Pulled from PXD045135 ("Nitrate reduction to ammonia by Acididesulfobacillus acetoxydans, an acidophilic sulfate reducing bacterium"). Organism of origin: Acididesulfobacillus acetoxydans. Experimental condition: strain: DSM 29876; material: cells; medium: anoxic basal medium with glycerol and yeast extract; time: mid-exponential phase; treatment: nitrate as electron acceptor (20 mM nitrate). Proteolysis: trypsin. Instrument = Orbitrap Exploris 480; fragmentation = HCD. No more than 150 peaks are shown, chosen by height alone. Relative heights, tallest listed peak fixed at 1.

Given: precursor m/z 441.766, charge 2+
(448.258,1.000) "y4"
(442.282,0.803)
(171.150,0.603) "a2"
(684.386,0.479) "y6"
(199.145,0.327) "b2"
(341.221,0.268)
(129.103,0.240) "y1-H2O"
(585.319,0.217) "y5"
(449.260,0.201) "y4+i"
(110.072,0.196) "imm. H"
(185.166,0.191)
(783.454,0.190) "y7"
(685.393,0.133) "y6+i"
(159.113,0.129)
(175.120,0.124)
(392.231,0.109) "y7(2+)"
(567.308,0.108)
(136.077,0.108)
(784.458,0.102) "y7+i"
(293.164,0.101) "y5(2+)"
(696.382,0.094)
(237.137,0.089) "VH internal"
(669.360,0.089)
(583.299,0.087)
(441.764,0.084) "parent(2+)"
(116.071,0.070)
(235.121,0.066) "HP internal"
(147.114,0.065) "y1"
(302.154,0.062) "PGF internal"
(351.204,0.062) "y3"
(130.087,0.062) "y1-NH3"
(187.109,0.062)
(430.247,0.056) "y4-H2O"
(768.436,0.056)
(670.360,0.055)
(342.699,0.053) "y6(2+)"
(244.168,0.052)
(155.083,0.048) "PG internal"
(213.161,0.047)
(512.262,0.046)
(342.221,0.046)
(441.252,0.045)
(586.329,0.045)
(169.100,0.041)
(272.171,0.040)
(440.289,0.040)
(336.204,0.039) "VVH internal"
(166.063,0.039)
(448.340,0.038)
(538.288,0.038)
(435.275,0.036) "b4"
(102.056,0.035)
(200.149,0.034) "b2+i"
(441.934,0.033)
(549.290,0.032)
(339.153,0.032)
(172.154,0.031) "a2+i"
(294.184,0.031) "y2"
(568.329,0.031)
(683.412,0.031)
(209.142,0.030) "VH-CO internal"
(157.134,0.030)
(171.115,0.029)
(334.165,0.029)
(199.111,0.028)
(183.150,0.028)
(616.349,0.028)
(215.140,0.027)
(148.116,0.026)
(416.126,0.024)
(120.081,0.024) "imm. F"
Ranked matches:
1) VVVHPGFK [99%]
Modified residues: none; Molecular formula: C43H67N11O9; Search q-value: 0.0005; Measured neutral mass: 881.517 Da; Peptide ends: one end was not made by the enzyme; Residues whose order the peaks leave open: none